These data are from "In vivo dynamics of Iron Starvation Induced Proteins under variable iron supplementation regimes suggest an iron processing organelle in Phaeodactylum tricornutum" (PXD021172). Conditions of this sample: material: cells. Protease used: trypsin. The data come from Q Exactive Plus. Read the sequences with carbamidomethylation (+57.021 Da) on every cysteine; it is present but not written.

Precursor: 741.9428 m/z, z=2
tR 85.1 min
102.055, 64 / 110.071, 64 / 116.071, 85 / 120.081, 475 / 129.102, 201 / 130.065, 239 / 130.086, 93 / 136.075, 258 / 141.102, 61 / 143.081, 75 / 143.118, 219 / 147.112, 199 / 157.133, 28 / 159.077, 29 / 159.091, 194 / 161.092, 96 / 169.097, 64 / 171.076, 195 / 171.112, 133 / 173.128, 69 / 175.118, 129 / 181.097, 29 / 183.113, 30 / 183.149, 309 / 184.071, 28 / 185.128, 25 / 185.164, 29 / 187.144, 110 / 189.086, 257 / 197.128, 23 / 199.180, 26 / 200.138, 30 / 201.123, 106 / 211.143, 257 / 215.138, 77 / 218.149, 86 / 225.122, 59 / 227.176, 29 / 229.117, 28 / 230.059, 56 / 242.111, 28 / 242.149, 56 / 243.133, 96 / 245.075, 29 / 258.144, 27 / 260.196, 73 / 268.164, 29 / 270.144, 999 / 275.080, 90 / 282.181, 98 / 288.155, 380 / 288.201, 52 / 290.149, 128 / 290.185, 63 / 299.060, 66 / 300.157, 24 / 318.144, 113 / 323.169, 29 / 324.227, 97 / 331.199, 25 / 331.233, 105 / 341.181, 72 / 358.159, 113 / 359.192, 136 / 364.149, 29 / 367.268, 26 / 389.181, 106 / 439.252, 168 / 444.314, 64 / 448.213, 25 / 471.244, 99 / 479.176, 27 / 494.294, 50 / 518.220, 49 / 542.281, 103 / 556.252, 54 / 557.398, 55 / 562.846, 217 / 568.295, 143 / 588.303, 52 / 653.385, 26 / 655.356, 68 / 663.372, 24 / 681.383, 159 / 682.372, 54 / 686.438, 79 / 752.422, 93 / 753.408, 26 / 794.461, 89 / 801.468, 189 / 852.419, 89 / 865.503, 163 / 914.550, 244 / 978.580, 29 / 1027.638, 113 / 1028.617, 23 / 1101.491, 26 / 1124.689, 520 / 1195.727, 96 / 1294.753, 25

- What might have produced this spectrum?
  STVAPLIDELLALK
Est. probability: 0.99
Other candidates: none found

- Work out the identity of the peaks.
  102.055 immonium E; 129.102 y1-H2O; 130.086 y1-NH3; 147.112 y1; 161.092 a2; 171.076 b2-H2O; 189.086 b2; 260.196 y2; 268.164 internal VAP; 270.144 b3-H2O; 282.181 internal APL; 288.155 b3; 324.227 internal PLI; 331.199 a4; 331.233 y3; 341.181 b4-H2O; 358.159 internal IDE; 359.192 b4; 439.252 internal PLID; 444.314 y4; 471.244 internal LIDE; 557.398 y5; 562.846 y10^2; 568.295 internal PLIDE; 681.383 internal PLIDEL; 686.438 y6; 801.468 y7; 914.550 y8; 1027.638 y9; 1124.689 y10; 1195.727 y11

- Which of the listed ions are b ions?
  b2, b3 and b4.